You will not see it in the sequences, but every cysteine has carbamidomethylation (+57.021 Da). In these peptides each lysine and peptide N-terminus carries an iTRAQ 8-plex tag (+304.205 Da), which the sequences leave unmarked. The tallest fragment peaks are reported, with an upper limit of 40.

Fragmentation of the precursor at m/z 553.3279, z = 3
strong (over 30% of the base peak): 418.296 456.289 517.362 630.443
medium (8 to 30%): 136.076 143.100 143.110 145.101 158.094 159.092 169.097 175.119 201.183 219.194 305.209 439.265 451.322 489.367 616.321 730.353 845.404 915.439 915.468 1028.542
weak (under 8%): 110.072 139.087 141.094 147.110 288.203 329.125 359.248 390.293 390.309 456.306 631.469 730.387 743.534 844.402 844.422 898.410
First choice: LVILANNCPALR
Match confidence: 99%
Mods: only the fixed ones
Mass error: -2.0 ppm
Intensity explained: 75%
Cleavages seen: 10 of 11
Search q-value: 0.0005
Order taken from the database: P9-A10
What each peak is:
  158.094 y1-NH3
  169.097 internal-PA
  175.119 y1
  288.203 y2
  305.209 cleaved tag
  329.125 internal-CPA
  390.309 a1
  418.296 b1
  439.265 y4-NH3
  456.289 y4
  489.367 a2
  517.362 b2
  616.321 y5
  630.443 b3
  730.353 y6
  743.534 b4
  844.402 y7
  898.410 y8-NH3
  915.439 y8
  1028.542 y9

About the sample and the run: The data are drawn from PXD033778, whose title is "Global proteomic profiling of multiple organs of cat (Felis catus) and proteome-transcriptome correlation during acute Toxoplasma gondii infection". Material from Felis catus was analysed. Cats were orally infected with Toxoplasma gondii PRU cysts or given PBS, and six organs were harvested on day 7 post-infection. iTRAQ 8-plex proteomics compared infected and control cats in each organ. The sample: time: 7 days post-infection. Proteins were cut into peptides with trypsin. The measurements were made on TripleTOF 5600.